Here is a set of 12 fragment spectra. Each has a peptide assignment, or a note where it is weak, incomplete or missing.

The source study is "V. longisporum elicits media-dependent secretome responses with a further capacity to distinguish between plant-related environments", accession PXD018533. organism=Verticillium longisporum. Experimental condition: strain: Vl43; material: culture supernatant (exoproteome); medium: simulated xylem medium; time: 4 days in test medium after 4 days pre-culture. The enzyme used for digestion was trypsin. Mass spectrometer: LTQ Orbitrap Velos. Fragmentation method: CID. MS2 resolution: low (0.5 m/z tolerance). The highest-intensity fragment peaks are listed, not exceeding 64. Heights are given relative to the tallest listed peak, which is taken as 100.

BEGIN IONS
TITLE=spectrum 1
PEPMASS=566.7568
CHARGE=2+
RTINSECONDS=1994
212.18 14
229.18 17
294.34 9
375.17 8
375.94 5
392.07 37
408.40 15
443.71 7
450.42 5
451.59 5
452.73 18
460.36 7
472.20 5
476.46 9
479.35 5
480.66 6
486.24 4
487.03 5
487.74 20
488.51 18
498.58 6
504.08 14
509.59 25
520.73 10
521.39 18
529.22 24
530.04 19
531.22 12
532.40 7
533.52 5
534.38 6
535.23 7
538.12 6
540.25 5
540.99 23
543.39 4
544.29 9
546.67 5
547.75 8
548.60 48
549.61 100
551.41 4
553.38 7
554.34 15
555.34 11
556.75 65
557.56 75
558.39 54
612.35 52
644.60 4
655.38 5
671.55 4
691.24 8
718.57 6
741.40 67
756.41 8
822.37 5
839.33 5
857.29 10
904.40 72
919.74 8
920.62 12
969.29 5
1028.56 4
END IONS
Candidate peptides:
1. NNYEGFNFK: almost certain, 99%
Modifications: none; Formula: C52H69N13O16; Error: +0.5 ppm; Precursor neutral mass: 1131.499 Da; Cleavage: one end was not made by the enzyme
Annotated peaks: [(212.18, "b2-NH3+"), (229.18, "b2+"), (294.34, "y2+"), (375.17, "b3-NH3+"), (392.07, "b3+"), (408.40, "y3+"), (452.73, "y7++"), (504.08, "b4-NH3+"), (521.39, "b4+"), (557.56, "precursor-H2O++"), (612.35, "y5+"), (741.40, "y6+"), (822.37, "b7-NH3+"), (839.33, "b7+"), (904.40, "y7+"), (969.29, "b8-NH3+")]

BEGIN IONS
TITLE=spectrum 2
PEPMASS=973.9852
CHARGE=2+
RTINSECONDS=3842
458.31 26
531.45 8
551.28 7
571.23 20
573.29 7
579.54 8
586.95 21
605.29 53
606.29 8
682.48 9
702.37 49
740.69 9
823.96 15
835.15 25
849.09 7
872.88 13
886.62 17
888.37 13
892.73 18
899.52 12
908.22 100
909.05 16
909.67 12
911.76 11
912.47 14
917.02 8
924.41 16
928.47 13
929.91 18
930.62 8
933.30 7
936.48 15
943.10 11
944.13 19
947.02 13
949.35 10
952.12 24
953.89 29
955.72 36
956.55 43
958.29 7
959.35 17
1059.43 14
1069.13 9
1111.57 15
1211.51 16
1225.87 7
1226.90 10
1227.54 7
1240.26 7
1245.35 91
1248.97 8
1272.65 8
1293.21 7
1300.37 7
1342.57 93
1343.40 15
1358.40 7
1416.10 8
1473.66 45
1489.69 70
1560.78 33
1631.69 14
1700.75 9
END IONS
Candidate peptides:
1. DSLAAFPEVESVEVDQVI: almost certain, 99%
Modifications: none; Formula: C86H135N19O32; Error: +1.9 ppm; Precursor neutral mass: 1945.956 Da; Cleavage: one end was not made by the enzyme
Annotated peaks: [(458.31, "b5+"), (573.29, "y5+"), (605.29, "b6+"), (606.29, "b6+ iso1"), (702.37, "y6+ or b7+"), (888.37, "y8+"), (912.47, "b9-H2O+"), (1059.43, "b10+"), (1342.57, "y12+"), (1343.40, "y12+ iso1"), (1473.66, "b14+"), (1489.69, "y13+"), (1560.78, "y14+"), (1631.69, "y15+")]

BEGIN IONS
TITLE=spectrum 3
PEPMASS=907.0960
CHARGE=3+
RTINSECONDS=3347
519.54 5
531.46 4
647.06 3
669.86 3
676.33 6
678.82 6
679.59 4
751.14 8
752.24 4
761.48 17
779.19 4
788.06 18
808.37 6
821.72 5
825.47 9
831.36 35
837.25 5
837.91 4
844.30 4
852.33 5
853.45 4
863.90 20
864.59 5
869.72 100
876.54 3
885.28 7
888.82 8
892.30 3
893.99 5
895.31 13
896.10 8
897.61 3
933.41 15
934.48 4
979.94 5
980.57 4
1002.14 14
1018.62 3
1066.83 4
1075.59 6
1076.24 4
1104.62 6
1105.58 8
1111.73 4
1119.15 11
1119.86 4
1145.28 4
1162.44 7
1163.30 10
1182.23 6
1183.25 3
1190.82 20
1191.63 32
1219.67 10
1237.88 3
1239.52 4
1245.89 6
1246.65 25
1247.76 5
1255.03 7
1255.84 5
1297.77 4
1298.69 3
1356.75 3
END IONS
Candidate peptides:
1. LPQGSSFWLEFAHN[Deamidated]GNGDIEAATTR: more likely than not, 75%
2. LPQGSSFWLEFAHNGN[Deamidated]GDIEAATTR: less likely, 20%
The site of the modification is ambiguous.
Precursor neutral mass: 2718.266 Da
Annotated peaks under the best match: [(751.14, "b13++"), (761.48, "y7+"), (788.06, "y15++"), (831.36, "y23-H2O+++"), (869.72, "y24+++"), (876.54, "y8+"), (893.99, "b16++"), (933.41, "y9+"), (934.48, "y9+ iso1"), (1002.14, "y18++"), (1075.59, "y19++"), (1104.62, "y11+"), (1119.15, "y20++"), (1219.67, "y12+"), (1356.75, "y13+")]

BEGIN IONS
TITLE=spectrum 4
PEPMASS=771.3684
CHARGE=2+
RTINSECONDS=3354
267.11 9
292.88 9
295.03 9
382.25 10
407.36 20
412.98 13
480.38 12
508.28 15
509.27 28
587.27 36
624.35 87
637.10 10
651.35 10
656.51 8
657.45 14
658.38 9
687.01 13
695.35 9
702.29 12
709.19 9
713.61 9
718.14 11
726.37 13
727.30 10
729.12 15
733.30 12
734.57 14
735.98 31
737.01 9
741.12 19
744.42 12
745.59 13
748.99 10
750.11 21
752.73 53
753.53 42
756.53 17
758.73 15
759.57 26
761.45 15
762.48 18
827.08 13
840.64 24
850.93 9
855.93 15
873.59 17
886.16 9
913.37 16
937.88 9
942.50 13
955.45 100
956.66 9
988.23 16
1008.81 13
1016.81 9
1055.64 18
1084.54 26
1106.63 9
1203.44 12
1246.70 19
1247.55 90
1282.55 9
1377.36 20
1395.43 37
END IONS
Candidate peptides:
1. FFYEN[Deamidated]GTQFFIK: almost certain, 99%
Modifications: deamidation on N5; Formula: C77H100N14O20; Error: -1.0 ppm; Precursor neutral mass: 1540.722 Da
Annotated peaks: [(267.11, "a2+"), (295.03, "b2+"), (407.36, "y3+"), (587.27, "b4+"), (624.35, "y10++"), (702.29, "b5+"), (762.48, "precursor-H2O++"), (840.64, "y7+"), (955.45, "y8+"), (988.23, "b8+"), (1084.54, "y9+"), (1247.55, "y10+"), (1282.55, "b10+"), (1395.43, "b11+")]

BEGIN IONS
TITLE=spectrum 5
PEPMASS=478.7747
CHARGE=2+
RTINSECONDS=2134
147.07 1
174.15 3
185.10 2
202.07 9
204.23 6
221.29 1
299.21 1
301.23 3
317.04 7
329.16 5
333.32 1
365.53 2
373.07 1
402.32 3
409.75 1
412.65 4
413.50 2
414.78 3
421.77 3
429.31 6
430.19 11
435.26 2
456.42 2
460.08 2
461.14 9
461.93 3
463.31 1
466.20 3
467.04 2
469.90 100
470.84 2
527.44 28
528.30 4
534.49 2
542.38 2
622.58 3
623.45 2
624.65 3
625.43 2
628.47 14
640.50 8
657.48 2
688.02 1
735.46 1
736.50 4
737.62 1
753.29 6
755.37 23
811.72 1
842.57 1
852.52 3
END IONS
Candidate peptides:
1. NSN[Deamidated]IPLIGK: almost certain, 98%
Modifications: deamidation on N3; Formula: C42H73N11O14; Error: +1.0 ppm; Precursor neutral mass: 955.535 Da
Annotated peaks: [(174.15, "a2+"), (202.07, "b2+"), (204.23, "y2+"), (421.77, "y8++"), (430.19, "b4+ or y4+"), (469.90, "precursor-H2O++"), (527.44, "y5+"), (528.30, "y5+ iso1"), (736.50, "b7-NH3+"), (737.62, "b7-NH3+ iso1"), (753.29, "b7+"), (755.37, "y7+")]

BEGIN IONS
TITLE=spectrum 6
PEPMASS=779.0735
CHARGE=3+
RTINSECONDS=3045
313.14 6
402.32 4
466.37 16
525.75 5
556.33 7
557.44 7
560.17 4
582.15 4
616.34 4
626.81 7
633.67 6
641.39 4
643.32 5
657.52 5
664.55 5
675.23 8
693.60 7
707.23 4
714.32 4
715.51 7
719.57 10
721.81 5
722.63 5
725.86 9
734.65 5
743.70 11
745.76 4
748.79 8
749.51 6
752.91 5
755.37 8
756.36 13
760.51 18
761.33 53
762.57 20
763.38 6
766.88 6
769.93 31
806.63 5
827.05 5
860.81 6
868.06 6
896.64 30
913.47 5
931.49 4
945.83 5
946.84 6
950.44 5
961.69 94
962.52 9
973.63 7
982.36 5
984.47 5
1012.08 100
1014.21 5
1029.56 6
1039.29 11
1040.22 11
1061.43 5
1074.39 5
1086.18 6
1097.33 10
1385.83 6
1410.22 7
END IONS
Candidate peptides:
1. AAGITPLVNLPGVGEN[Deamidated]YQDHIR: about even, 40%
2. AAGITPLVNLPGVGENYQ[Deamidated]DHIR: less likely, 20%
The site of the modification is ambiguous.
Precursor neutral mass: 2334.199 Da
Annotated peaks under the best match: [(313.14, "b4+"), (616.34, "y10++"), (675.23, "y18+++"), (693.60, "y12++"), (725.86, "y20-H2O+++"), (752.91, "b16++"), (755.37, "y21+++"), (950.44, "b10+"), (961.69, "y17++"), (1012.08, "y18++"), (1097.33, "y20++"), (1385.83, "y12+")]

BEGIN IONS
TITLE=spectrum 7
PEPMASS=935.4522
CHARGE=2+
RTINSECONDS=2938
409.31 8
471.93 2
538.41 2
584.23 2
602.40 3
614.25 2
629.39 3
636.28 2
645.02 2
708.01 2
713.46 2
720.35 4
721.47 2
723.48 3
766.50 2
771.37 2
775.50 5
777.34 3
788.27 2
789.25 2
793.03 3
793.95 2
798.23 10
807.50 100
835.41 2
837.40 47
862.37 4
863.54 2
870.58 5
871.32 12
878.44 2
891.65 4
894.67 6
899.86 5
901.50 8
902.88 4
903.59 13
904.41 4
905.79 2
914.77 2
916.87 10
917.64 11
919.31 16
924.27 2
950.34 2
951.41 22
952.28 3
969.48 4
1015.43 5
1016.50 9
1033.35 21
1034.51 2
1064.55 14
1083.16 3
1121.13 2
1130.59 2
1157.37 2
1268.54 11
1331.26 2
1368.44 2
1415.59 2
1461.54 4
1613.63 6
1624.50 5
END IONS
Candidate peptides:
1. AGQPTM[Oxidation]GFLNPW[Dioxidation]LYAR: highly likely, 90%
Modifications: oxidation on M6 and dioxidation on W12; Formula: C85H124N22O24S; Error: +1.0 ppm; Precursor neutral mass: 1868.890 Da
Annotated peaks: [(409.31, "y3+"), (584.23, "b6-H2O+"), (788.27, "b8-H2O+"), (789.25, "b8-NH3+"), (798.23, "y13-H2O++"), (807.50, "y13++"), (837.40, "y6+"), (871.32, "y14++"), (899.86, "y15++"), (901.50, "b9-H2O+"), (919.31, "b9+"), (951.41, "y7+"), (952.28, "y7+ iso1"), (1015.43, "b10-H2O+"), (1016.50, "b10-NH3+"), (1033.35, "b10+"), (1034.51, "b10+ iso1"), (1064.55, "y8+"), (1268.54, "y10+"), (1461.54, "b13+"), (1613.63, "y13+"), (1624.50, "b14+")]

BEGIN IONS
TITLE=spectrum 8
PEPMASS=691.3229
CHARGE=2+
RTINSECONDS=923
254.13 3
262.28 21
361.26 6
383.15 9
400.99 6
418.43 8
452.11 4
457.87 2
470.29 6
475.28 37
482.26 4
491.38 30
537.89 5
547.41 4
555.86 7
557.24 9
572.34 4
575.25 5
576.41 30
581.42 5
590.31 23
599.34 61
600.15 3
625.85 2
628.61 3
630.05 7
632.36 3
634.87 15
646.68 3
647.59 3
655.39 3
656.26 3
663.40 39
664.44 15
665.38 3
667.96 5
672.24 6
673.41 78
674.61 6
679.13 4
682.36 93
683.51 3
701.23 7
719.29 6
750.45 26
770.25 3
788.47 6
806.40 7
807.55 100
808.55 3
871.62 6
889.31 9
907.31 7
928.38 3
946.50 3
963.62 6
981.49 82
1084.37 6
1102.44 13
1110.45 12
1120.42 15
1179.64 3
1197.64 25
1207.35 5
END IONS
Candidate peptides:
1. IASEC[Propionamide]GSSTGGVSR: highly likely, 90%
Modifications: propionamide on C5; Formula: C53H92N18O23S; Error: +0.7 ppm; Precursor neutral mass: 1380.631 Da
Annotated peaks: [(254.13, "b3-H2O+"), (262.28, "y2+"), (361.26, "y3+"), (383.15, "b4-H2O+"), (418.43, "y4+"), (475.28, "y5+"), (491.38, "y10++"), (547.41, "a5+"), (555.86, "y11++"), (557.24, "b5-H2O+"), (575.25, "b5+"), (576.41, "y6+"), (590.31, "y12-H2O++"), (599.34, "y12++"), (632.36, "b6+"), (634.87, "y13++"), (663.40, "y7+"), (664.44, "y7+ iso1"), (682.36, "precursor-H2O++"), (701.23, "b7-H2O+"), (719.29, "b7+"), (750.45, "y8+"), (788.47, "b8-H2O+"), (806.40, "b8+"), (807.55, "y9+"), (808.55, "y9+ iso1"), (889.31, "b9-H2O+"), (907.31, "b9+"), (946.50, "b10-H2O+"), (963.62, "y10-H2O+"), (981.49, "y10+"), (1102.44, "b12-H2O+"), (1110.45, "y11+"), (1120.42, "b12+"), (1197.64, "y12+")]

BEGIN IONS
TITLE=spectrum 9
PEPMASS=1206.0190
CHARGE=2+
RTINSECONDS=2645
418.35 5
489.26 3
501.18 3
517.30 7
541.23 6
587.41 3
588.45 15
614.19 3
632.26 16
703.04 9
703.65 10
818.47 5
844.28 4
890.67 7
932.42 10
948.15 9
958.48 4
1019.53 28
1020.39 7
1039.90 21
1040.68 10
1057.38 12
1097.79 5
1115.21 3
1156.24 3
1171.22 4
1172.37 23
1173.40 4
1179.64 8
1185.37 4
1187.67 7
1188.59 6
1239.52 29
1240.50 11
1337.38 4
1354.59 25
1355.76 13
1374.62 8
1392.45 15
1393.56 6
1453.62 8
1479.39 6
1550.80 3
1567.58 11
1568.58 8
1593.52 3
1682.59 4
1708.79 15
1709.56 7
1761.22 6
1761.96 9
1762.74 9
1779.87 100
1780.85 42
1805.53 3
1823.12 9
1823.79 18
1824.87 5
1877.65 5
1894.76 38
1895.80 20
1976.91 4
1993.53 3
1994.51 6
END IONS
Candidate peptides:
1. GC[Carbamidomethyl]DAIDPDNVDGYSNN[Deamidated]N[Deamidated]GIGLTK: highly likely, 95%
Modifications: carbamidomethylation on C2, deamidation on N16 and deamidation on N17; Formula: C98H151N27O42S; Error: +0.2 ppm; Protein's organism: Verticillium longisporum; Precursor neutral mass: 2410.023 Da
Annotated peaks: [(418.35, "y4+"), (489.26, "a5+"), (517.30, "b5+"), (588.45, "y6+"), (614.19, "b6-H2O+"), (632.26, "b6+"), (703.65, "y7+"), (818.47, "y8+"), (844.28, "b8+"), (890.67, "y17++"), (932.42, "y9+"), (948.15, "y18++"), (958.48, "b9+"), (1019.53, "y10+"), (1020.39, "y10+ iso1"), (1039.90, "y20++"), (1057.38, "b10+"), (1097.79, "y21++"), (1172.37, "b11+"), (1173.40, "b11+ iso1"), (1239.52, "y12+"), (1240.50, "y12+ iso1"), (1354.59, "y13+"), (1355.76, "y13+ iso1"), (1374.62, "b13-H2O+"), (1392.45, "b13+"), (1393.56, "b13+ iso1"), (1453.62, "y14+"), (1479.39, "b14+"), (1550.80, "y15-NH3+"), (1567.58, "y15+"), (1568.58, "y15+ iso1"), (1593.52, "b15+"), (1682.59, "y16+"), (1708.79, "b16+"), (1779.87, "y17+"), (1780.85, "y17+ iso1"), (1805.53, "b17-H2O+"), (1823.79, "b17+"), (1824.87, "b17+ iso1"), (1877.65, "y18-NH3+"), (1894.76, "y18+"), (1895.80, "y18+ iso1"), (1976.91, "b19-NH3+")]

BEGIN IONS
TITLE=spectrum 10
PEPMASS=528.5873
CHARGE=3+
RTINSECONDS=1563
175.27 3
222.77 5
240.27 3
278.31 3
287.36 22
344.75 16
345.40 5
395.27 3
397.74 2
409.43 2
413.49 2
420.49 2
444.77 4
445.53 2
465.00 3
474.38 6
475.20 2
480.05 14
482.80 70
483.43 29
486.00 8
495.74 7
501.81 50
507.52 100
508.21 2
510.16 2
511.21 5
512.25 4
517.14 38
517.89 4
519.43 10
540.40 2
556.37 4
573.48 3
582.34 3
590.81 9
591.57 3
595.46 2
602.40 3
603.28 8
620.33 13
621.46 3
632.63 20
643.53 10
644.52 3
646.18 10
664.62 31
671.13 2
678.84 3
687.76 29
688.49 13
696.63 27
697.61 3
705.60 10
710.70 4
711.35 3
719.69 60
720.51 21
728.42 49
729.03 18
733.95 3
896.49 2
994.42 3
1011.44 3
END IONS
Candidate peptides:
1. KQM[Oxidation]TDFEN[Deamidated]ELRR: almost certain, 99%
Modifications: oxidation on M3 and deamidation on N8; Formula: C65H106N20O24S; Error: -0.6 ppm; Precursor neutral mass: 1582.740 Da
Annotated peaks: [(175.27, "y1+"), (222.77, "y3++"), (287.36, "y4++"), (344.75, "y5++"), (409.43, "y6++"), (482.80, "y7++"), (486.00, "y11+++"), (540.40, "y8++"), (556.37, "y4-NH3+"), (573.48, "y4+"), (590.81, "y9++"), (603.28, "b5-NH3+"), (620.33, "b5+"), (621.46, "b5+ iso1"), (664.62, "y10++"), (688.49, "y5+"), (705.60, "b11++"), (728.42, "y11++"), (896.49, "b7+"), (1011.44, "b8+")]

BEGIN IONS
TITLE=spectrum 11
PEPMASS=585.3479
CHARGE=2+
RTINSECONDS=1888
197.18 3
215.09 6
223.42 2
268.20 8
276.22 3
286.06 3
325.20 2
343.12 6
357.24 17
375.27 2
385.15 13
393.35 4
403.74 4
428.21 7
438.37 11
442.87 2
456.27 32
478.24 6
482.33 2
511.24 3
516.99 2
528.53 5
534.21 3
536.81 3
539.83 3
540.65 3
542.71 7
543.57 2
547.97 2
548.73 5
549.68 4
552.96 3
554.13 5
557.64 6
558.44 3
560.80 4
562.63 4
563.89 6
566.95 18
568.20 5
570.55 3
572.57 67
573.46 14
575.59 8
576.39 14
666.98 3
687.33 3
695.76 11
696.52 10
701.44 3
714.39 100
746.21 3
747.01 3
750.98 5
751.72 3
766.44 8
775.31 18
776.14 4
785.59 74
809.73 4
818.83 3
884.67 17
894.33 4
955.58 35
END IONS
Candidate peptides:
1. ITAVAPVE[Methyl]VTR: highly likely, 85%
Modifications: methylation on E8; Formula: C52H92N14O16; Error: -0.3 ppm; Precursor neutral mass: 1168.681 Da
Annotated peaks: [(197.18, "b2-H2O+"), (215.09, "b2+"), (268.20, "b3-H2O+"), (276.22, "y2+"), (357.24, "a4+ or y3-H2O+"), (375.27, "y3+"), (385.15, "b4+"), (438.37, "b5-H2O+"), (456.27, "b5+"), (576.39, "precursor-H2O++"), (714.39, "y6+"), (785.59, "y7+"), (884.67, "y8+"), (955.58, "y9+")]

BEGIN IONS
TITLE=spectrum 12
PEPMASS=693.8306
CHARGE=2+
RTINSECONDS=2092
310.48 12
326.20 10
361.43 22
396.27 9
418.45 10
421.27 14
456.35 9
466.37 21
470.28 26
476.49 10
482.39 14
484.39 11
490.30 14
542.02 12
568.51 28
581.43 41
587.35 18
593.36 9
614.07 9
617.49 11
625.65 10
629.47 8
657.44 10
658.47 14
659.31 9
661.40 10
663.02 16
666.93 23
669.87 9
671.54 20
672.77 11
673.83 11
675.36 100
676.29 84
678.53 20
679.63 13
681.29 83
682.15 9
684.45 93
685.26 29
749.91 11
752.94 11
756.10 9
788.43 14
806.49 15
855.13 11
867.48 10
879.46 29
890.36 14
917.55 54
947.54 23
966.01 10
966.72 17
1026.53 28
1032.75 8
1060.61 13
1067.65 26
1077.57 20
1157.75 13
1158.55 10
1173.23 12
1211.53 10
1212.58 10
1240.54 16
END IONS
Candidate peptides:
1. DGFTSGQIN[Deamidated]GVYK: almost certain, 98%
Modifications: deamidation on N9; Formula: C61H91N15O22; Error: +0.2 ppm; Precursor neutral mass: 1385.647 Da
Annotated peaks: [(421.27, "b4+"), (466.37, "y4+"), (490.30, "b5-H2O+"), (581.43, "y5+"), (675.36, "b7-H2O+"), (684.45, "precursor-H2O++"), (788.43, "b8-H2O+"), (806.49, "b8+"), (879.46, "y8+"), (966.72, "y9+"), (1067.65, "y10+"), (1077.57, "b11+")]